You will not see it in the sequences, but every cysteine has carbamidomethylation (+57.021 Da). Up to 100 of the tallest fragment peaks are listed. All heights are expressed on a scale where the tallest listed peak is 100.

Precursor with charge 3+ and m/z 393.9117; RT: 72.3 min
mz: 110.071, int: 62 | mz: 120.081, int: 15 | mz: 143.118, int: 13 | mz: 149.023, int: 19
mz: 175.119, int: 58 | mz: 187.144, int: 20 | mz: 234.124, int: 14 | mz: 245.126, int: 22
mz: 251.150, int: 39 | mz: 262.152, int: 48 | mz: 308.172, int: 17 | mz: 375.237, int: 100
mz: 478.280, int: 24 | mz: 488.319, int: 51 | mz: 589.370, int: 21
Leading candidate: IHGLGLTLLSR (99%)
Mods: none
Calculated mass: 1178.7135 Da
Precursor error: -0.2 ppm
Matched intensity: 84%
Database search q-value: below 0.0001
Source protein: AAA+ ATPase domain-containing protein (A0A3Q7GVY6)
Protein positions: 78-88
Measured neutral mass: 1178.713 Da
Order not fixed by the main ion series: I1-H2, L4-G5
Peak annotations: 110.071 = imm. H, 175.119 = y(1), 245.126 = y(2)-NH3, 251.150 = b(2), 262.152 = y(2), 308.172 = b(3), 375.237 = y(3), 478.280 = b(5), 488.319 = y(4), 589.370 = y(5)

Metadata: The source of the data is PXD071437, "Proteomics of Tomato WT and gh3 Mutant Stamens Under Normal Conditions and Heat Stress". organism=Solanum lycopersicum. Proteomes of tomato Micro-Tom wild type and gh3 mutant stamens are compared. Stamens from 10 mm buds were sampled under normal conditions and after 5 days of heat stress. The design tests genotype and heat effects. The protein sample was treated with trypsin for digestion. Acquired on Q Exactive.